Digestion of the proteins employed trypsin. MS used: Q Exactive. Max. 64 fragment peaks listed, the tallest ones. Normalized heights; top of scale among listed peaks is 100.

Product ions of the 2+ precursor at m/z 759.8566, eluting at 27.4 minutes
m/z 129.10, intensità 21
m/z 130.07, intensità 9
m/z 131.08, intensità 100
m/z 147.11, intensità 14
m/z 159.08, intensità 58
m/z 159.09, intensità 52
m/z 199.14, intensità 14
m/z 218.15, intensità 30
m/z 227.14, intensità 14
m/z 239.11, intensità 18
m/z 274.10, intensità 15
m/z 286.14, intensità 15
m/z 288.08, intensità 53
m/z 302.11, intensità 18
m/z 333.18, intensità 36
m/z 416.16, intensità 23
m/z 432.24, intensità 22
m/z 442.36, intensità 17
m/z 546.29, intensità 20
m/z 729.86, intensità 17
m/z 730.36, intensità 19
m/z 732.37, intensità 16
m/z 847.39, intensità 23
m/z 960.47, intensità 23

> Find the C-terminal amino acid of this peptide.
K = lysine.

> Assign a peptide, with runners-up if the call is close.
SADDGLIDWNVDAK
How sure: 0.99

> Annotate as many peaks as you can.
[(129.10, "y1-H2O"), (131.08, "a2"), (147.11, "y1"), (159.08, "b2"), (159.09, "imm. W"), (218.15, "y2"), (274.10, "b3"), (286.14, "int(DGL)"), (288.08, "int(DDG)"), (302.11, "int(DW)"), (333.18, "y3"), (416.16, "int(DWN)"), (432.24, "y4"), (546.29, "y5"), (732.37, "y6"), (847.39, "y7"), (960.47, "y8")]